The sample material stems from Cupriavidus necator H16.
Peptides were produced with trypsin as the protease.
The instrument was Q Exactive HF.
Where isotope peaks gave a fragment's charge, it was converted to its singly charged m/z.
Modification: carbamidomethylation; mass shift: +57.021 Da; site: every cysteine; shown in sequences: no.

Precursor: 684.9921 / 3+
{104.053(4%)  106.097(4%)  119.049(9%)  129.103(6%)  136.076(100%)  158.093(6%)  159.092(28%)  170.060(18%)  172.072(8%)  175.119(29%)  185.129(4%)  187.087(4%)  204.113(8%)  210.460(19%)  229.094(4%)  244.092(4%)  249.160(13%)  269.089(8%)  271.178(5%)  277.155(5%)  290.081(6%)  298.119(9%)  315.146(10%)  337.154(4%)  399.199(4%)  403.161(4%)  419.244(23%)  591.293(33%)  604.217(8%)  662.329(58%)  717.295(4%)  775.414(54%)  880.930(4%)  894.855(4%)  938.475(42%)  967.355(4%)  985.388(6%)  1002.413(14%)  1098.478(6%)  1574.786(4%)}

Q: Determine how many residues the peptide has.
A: 17 amino acid residues.

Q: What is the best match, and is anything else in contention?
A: WQCELGNNLYIAGDMLR (99%)

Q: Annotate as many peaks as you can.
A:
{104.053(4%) [imm M]  106.097(4%) [unknown]  119.049(9%) [unknown]  129.103(6%) [unknown]  136.076(100%) [imm Y]  158.093(6%) [y1-17]  159.092(28%) [imm W]  170.060(18%) [unknown]  172.072(8%) [internal-GN]  175.119(29%) [y1]  185.129(4%) [internal-IA]  187.087(4%) [unknown]  204.113(8%) [unknown]  210.460(19%) [unknown]  229.094(4%) [internal-NN]  244.092(4%) [internal-AGD]  249.160(13%) [internal-LY-28]  269.089(8%) [unknown]  271.178(5%) [y2-17]  277.155(5%) [internal-LY]  290.081(6%) [internal-CE]  298.119(9%) [b2-17]  315.146(10%) [b2]  337.154(4%) [unknown]  399.199(4%) [internal-LGNN]  403.161(4%) [unknown]  419.244(23%) [y3]  591.293(33%) [y5]  604.217(8%) [b4]  662.329(58%) [y6]  717.295(4%) [b5]  775.414(54%) [y7]  880.930(4%) [unknown]  894.855(4%) [unknown]  938.475(42%) [y8]  967.355(4%) [unknown]  985.388(6%) [b8-17]  1002.413(14%) [b8]  1098.478(6%) [b9-17]  1574.786(4%) [unknown]}

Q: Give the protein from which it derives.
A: Hypothetical membrane associated protein (H16_A2637, Q0K8F2), residues 62 to 78.

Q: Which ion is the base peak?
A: At m/z 136.076: imm Y, corresponding to the immonium ion of tyrosine.

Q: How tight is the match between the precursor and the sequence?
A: That is an error of -0.6 ppm, since the calculated m/z is 684.9925.